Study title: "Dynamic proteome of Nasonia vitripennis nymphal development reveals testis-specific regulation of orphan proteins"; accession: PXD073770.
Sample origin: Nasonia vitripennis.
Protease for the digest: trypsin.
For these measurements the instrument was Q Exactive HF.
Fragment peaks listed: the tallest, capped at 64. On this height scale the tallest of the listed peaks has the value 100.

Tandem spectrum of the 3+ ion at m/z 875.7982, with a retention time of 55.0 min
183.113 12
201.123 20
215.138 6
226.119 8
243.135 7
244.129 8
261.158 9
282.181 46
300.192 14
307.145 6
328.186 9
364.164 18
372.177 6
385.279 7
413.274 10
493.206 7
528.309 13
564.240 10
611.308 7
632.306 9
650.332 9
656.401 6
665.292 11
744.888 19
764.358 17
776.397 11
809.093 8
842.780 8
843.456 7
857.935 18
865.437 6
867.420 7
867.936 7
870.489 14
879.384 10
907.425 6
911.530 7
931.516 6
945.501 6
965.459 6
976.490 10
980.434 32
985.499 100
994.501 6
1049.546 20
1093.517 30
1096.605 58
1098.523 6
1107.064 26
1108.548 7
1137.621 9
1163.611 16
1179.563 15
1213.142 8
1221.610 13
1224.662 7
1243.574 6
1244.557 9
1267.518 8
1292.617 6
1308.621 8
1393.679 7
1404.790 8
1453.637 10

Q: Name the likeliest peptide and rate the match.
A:
1. VTVLDKPGTPEGPIKITDVTAEGC(+57.02)K (firm, 99%)

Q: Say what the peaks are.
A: y2 = 307.145, y3 = 364.164, y4 = 493.206, y5 = 564.240, y6 = 665.292, y7 = 764.358, y8 = 879.384, y9 = 980.434, y10 = 1093.517, y11 = 1221.610, y11^2+ = 611.308, y14^2+ = 744.888, y16^2+ = 857.935, y19^2+ = 985.499, y20^2+ = 1049.546, y21^2+ = 1107.064, y22^2+ = 1163.611, y23^2+ = 1213.142, y23^3+ = 809.093, y24^3+ = 842.780, b2 = 201.123, b3 = 300.192, b4 = 413.274, b5 = 528.309, b6 = 656.401, b9 = 911.530, b11 = 1137.621, b14 = 1404.790, b18^2+ = 931.516, y19-H2O^2+ = 976.490, b2-H2O = 183.113, b3-H2O = 282.181, a4 = 385.279, internal-IT = 215.138, internal-DK = 244.129, internal-VLD = 328.186